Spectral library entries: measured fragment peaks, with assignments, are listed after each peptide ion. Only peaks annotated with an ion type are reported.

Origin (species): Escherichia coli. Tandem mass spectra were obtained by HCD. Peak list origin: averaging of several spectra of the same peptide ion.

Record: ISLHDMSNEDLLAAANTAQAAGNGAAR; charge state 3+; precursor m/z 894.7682
374.217; 17 (y4)
545.277; 65 (y6)
571.738; 69 (b10++)
572.249; 34 (b10++ 13C)
616.316; 82 (y7)
687.357; 78 (y8)
697.341; 20 (b6)
815.416; 68 (y9)
886.457; 89 (y10)
969.511; 15 (y11-H2O)
987.494; 30 (y11)
1027.474; 15 (b9)
1084.513; 24 (y12-NH3)
1101.552; 74 (y12)
1124.478; 18 (b10-H2O)
1142.486; 100 (b10)
1155.561; 24 (y13-NH3)
1172.578; 57 (y13)
1227.580; 21 (a11)
1243.602; 33 (y14)
1255.556; 77 (b11)
1314.638; 28 (y15)
1368.693; 16 (b12)
1439.691; 18 (b13)
Match probability: 99%

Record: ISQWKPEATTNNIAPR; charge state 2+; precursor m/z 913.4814
159.092; 5 (imm W)
175.119; 4 (y1)
201.123; 1 (b2)
255.145; 1 (y2-NH3)
272.172; 5 (y2)
287.150; 4 (int(QW-CO))
311.171; 18 (b3-H2O)
315.145; 3 (int(QW))
315.181; 17 (int(WK))
329.182; 16 (b3)
343.209; 3 (y3)
402.177; 4 (int(SQW))
487.266; 7 (a4)
515.261; 11 (b4)
570.336; 2 (y5)
592.308; 2 (y11++)
643.356; 2 (b5)
656.355; 6 (y12++)
785.427; 2 (y7)
804.915; 2 (y14-NH3++)
856.940; 3 (y15++)
886.475; 4 (y8)
904.973; 3 (precursor-NH3++)
957.511; 6 (y9)
1086.553; 3 (y10)
1165.593; 2 (y11-H2O)
1166.585; 3 (y11-NH3)
1183.606; 100 (y11)
1311.702; 10 (y12)
1497.780; 3 (y13)
Match probability: 99%

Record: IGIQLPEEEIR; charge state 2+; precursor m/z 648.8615
101.071; 18 (imm Q)
143.118; 17 (a2)
171.113; 18 (b2)
175.119; 36 (y1)
288.203; 18 (y2)
299.172; 17 (int(GIQ))
485.188; 13 (int(PEEE))
546.292; 10 (y4)
772.383; 100 (y6)
885.469; 33 (y7)
1013.525; 19 (y8)
Match probability: 99%